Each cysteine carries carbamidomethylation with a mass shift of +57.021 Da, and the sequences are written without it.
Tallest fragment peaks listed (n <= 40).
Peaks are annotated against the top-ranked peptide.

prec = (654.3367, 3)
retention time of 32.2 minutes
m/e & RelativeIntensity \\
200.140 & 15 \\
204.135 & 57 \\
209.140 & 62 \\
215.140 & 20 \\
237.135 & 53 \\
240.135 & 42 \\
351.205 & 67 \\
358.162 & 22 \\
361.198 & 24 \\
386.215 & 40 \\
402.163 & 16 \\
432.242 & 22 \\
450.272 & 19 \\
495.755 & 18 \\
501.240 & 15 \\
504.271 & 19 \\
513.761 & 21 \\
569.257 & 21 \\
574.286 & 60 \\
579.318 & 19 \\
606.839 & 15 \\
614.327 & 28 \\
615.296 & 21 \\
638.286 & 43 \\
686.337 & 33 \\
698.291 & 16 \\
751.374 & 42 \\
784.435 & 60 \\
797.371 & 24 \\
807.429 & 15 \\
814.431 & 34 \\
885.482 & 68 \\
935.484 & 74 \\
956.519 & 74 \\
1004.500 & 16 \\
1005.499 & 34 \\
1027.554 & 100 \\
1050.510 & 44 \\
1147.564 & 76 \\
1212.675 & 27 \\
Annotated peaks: y2 at 204.135, y3 at 351.205, y4 at 450.272, y5 at 579.318, y7 at 807.429, y9 at 935.484, y10 at 1050.510, y11 at 1147.564, y11++ at 574.286, b5 at 615.296, b6 at 686.337, b7 at 814.431, b9++ at 513.761, b2-H2O at 240.135, internal AK at 200.140, internal IED at 358.162, internal PN[Deamidated]GALD at 569.257
Putative peptide: KEIEDAKPN[Deamidated]GALDEVFGK
Reliability: firm, 99%
Chemical formula: C86H137N21O31; Calculated monoisotopic mass: 1959.9789 Da; Precursor mass error: +4.8 ppm; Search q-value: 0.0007; Precursor neutral mass: 1959.988 Da; Order not fixed by the main ion series: K1-D5, G10-A11, L12-D13, G17-K18

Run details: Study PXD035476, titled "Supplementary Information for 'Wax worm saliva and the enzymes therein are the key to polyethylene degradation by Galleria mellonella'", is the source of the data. The biological source of the sample is Galleria mellonella. The study asks whether wax worm (Galleria mellonella larva) saliva and its enzymes oxidize and depolymerize polyethylene. Saliva proteins were profiled by shotgun proteomics, and fractions from size exclusion and ion exchange chromatography were analysed to narrow down candidate oxidases. The sample: material: saliva; time: larva; medium: beeswax. Proteins were subjected to digestion with trypsin. Instrument | Q Exactive HF.